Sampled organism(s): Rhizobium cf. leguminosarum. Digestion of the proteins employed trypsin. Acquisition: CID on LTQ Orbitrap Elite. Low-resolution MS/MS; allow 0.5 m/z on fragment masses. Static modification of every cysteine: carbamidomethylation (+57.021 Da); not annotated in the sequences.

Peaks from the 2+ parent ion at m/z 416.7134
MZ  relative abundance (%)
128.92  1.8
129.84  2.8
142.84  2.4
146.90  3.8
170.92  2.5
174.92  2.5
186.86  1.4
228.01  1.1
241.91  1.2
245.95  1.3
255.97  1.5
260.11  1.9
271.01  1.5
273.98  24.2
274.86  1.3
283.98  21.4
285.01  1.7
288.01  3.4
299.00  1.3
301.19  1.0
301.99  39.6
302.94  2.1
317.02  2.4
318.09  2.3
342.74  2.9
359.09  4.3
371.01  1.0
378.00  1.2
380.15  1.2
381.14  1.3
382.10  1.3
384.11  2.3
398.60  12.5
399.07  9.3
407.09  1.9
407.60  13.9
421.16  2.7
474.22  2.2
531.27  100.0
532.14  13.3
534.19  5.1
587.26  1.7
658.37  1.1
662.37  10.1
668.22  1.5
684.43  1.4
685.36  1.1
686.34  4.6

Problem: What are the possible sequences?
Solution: DWGDLVK, probability 99%

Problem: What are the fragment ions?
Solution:
531.27	y5
301.99	b2
273.98	a2
283.98	b2-H2O
407.60	precursor-H2O 2+
532.14	y5 M+1
686.34	b6
146.90	y1

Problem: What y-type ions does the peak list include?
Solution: y1 and y5.

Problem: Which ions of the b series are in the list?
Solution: b2 and b6.

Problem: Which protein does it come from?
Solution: Sulfate transporter subunit (A4A59_33765, A0A154I8X9, Rhizobium leguminosarum), residues 140 to 146; it is shared, with other genes numbering 18.